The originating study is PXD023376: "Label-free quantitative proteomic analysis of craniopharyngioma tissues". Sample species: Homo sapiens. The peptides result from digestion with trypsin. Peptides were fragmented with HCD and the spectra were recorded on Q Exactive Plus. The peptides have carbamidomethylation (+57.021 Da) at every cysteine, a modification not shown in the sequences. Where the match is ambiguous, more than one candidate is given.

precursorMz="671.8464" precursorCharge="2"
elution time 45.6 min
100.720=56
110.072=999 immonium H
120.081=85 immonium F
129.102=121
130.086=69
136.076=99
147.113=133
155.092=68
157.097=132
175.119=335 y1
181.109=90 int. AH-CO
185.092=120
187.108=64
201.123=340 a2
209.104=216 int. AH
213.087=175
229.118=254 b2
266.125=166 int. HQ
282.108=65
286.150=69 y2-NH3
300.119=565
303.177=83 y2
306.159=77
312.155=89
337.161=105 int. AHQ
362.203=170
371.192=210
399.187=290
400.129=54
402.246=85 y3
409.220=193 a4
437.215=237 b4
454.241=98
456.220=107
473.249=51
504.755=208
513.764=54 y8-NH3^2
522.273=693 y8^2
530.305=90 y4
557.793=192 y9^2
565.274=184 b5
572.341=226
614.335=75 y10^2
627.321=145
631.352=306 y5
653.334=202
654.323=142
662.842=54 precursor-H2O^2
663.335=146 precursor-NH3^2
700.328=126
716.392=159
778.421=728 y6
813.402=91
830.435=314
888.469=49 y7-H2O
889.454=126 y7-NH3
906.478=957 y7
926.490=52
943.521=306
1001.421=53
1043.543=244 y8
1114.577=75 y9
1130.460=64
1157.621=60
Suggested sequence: DLAHQFTQVQR (confidence 0.99)
Precursor error: -0.5 ppm | Matched intensity: 59% | Cleavages seen: 10 of 10 | Protein match: ADP-ribosyl cyclase/cyclic ADP-ribose hydrolase 1 (CD38, P28907) | Taxon: Homo sapiens | Stretches of unproven order: none